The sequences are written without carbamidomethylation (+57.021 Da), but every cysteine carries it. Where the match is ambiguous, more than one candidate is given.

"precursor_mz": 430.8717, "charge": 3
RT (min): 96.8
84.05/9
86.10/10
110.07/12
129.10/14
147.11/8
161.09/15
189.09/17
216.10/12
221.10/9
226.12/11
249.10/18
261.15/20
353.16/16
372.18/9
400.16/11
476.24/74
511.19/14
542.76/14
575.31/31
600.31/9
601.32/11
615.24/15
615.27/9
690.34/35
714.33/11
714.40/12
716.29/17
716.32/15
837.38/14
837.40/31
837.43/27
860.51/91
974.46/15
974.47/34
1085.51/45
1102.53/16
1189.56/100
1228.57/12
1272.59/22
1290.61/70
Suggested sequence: TSQHFDVSQNK
Conf.: confident
Mods: none
Elemental formula: C54H83N17O20
Calculated mass: 1289.6000 Da
Error: -5.2 ppm
Residues whose order the peaks leave open: S8-Q9
Interpreted peaks: 110.07 Imm-H | 129.10 y1-H2O | 147.11 y1 | 161.09 a2 | 189.09 b2 | 216.10 internal SQ | 261.15 y2 | 353.16 internal SQH | 400.16 internal HFD | 476.24 y4 | 542.76 y9-H2O²⁺ | 575.31 y5 | 690.34 y6 | 837.40 y7 | 974.47 y8 | 1085.51 y9-NH3 | 1102.53 y9 | 1189.56 y10 | 1290.61 p

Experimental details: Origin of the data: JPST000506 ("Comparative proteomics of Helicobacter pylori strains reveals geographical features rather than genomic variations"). The sample: organism: Helicobacter pylori. Proteins were digested with trypsin.